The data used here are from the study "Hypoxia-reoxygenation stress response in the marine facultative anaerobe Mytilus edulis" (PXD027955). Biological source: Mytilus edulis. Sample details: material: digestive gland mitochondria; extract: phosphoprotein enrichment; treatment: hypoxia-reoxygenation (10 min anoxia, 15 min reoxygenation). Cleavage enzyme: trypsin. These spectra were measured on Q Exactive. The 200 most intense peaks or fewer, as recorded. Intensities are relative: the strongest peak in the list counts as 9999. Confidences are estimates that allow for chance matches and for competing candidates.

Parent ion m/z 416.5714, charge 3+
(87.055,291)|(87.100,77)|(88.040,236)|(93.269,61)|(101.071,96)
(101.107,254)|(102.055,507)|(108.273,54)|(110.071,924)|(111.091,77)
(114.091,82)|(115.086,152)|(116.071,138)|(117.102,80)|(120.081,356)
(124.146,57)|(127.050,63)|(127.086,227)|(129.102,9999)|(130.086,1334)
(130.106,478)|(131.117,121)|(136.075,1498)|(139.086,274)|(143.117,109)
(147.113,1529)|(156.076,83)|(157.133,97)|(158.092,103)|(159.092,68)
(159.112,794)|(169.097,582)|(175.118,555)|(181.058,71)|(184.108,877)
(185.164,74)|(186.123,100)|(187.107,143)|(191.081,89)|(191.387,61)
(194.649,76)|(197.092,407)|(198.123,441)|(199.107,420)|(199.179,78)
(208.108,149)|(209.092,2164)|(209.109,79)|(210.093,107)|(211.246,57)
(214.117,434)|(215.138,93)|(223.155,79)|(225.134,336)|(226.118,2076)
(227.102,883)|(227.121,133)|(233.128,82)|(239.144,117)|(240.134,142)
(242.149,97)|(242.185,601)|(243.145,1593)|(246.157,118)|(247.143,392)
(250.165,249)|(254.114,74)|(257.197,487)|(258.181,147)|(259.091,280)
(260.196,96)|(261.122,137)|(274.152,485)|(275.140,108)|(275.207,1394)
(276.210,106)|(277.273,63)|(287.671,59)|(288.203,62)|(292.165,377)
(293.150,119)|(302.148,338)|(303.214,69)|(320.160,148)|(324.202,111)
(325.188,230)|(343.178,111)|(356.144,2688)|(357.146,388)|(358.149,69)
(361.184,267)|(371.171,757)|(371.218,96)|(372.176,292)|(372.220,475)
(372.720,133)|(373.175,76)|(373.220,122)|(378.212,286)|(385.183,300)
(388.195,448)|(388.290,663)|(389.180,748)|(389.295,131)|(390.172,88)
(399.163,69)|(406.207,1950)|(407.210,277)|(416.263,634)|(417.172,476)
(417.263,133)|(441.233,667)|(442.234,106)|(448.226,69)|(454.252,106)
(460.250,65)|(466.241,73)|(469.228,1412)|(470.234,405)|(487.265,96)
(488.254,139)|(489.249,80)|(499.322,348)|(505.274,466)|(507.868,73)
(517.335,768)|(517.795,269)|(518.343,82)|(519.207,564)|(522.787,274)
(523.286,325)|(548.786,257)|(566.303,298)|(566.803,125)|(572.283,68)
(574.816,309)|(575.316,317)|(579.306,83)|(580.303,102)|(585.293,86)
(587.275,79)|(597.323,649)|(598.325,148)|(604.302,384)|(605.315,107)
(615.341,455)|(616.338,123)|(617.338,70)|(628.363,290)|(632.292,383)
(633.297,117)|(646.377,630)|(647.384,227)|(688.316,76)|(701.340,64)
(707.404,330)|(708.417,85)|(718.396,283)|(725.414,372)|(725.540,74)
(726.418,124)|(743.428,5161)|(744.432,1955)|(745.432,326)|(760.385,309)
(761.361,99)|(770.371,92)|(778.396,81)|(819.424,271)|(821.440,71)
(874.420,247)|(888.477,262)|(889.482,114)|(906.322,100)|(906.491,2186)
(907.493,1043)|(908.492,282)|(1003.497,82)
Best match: VNKYPEEIKK
Posterior probability: 0.99
Formula: C57H94N14O17; Calculated mass: 1246.6921 Da; Error: +0.2 ppm; Backbone bonds with an ion: 9 of 9; From protein: ATPeF0D (MEDL_6716, A0A8S3Q7P2); Position in protein: 42-51; Neutral mass: 1246.692 Da; Residues the ladder does not order: none
Fragment ions: {"87.055": "immonium N", "101.107": "immonium K", "102.055": "immonium E", "129.102": "y1-H2O", "130.086": "y1-NH3", "130.106": "y1-H2O isotope", "136.075": "immonium Y", "147.113": "y1", "186.123": "a2", "194.649": "y3^2+", "197.092": "b2-NH3", "214.117": "b2", "250.165": "y4-H2O^2+", "257.197": "y2-H2O", "258.181": "y2-NH3", "275.207": "y2", "276.210": "y2 isotope", "293.150": "b5-NH3^2+", "324.202": "b3-H2O", "325.188": "b3-NH3", "356.144": "internal-PEE", "357.146": "internal-PEE isotope", "358.149": "internal-PEE 2nd isotope", "372.176": "internal-EEI", "372.220": "y6^2+", "372.720": "y6^2+ isotope", "373.220": "y6^2+ 2nd isotope", "388.290": "y3", "389.295": "y3 isotope", "406.207": "internal-NKY", "407.210": "internal-NKY isotope", "469.228": "internal-PEEI", "470.234": "internal-PEEI isotope", "487.265": "b4-H2O", "488.254": "b4-NH3", "499.322": "y4-H2O", "505.274": "b4", "517.335": "y4", "517.795": "y8^2+", "518.343": "y4 isotope", "519.207": "internal-YPEE", "566.303": "y9-NH3^2+", "566.803": "y9-NH3^2+ isotope", "574.816": "y9^2+", "575.316": "y9^2+ isotope", "597.323": "internal-PEEIK", "598.325": "internal-PEEIK isotope", "628.363": "y5-H2O", "646.377": "y5", "647.384": "y5 isotope", "725.414": "y6-H2O", "726.418": "y6-H2O isotope", "743.428": "y6", "744.432": "y6 isotope", "745.432": "y6 2nd isotope", "888.477": "y7-H2O", "889.482": "y7-H2O isotope", "906.491": "y7", "907.493": "y7 isotope", "908.492": "y7 2nd isotope"}